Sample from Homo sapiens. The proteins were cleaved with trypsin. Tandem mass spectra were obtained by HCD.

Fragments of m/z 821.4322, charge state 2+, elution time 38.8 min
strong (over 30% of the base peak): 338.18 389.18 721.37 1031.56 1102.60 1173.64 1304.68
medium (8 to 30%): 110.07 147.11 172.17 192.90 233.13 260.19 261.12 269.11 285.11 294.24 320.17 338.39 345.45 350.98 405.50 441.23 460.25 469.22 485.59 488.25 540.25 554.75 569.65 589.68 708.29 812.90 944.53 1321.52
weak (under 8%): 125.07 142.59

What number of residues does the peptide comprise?
Length: 15 residues.

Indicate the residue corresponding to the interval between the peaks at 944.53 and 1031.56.
The distance between the peaks is 87.03, which fits the residue mass of serine (S), 87.03.

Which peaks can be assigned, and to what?
mz,ion
110.07,imm. H
147.11,y_1
260.19,y_2
269.11,internal HM
320.17,b_3-18
338.18,b_3
469.22,b_4
540.25,b_5
721.37,y_13^2
944.53,y_8
1031.56,y_9
1102.60,y_10
1173.64,y_11
1304.68,y_12

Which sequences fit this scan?
1. VTHMAASNLESLQLK: confident

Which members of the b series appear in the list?
b3, b4 and b5.

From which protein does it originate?
E3 ubiquitin-protein ligase DZIP3 (DZIP3, Q86Y13), residues 892 to 906.

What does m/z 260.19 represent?
The ion y_2 accounts for m/z 260.19: the last 2 residues (LK), charge 1+.